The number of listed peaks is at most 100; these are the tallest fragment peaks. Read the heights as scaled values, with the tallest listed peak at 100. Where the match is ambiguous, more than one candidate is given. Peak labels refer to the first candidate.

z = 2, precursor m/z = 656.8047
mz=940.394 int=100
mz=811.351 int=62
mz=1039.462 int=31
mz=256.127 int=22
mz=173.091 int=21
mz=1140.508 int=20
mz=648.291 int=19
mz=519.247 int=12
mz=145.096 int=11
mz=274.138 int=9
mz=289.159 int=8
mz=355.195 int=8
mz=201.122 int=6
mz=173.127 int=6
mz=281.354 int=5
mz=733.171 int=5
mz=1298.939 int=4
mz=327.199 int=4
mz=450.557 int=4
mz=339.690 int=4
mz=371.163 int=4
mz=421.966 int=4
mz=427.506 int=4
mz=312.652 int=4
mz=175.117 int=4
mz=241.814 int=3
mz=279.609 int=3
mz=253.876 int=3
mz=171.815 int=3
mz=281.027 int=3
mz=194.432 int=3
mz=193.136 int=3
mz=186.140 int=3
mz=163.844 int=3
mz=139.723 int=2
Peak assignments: 175.117: y1 +R | 289.159: y2 +N | 519.247: y4 +TE | 648.291: y5 +E | 811.351: y6 +Y | 940.394: y7 +E | 1039.462: y8 +V | 1140.508: y9 +T | 173.091: b2 +TA | 274.138: b3 +T | 256.127: b3-H2O | 355.195: b4-H2O | 145.096: a2 | 173.127: int. TV-CO | 201.122: int. TV
Proposed peptide: TATVEYETENR - confident
PTMs: none | Formula: C54H85N15O23 | Share of listed intensity explained: 83% | Backbone bonds with an ion: 8 of 10 | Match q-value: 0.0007 | Observed mass: 1311.595 Da

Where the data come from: The sample was obtained from Arabidopsis thaliana. Recorded for this sample: strain: Col-0; extract: anti-YFP co-immunoprecipitate. Digest: trypsin. The mass spectrometer was Q Exactive. Peaks come from MaxQuant's processed lists, in which most multiply charged fragments are given as 1+.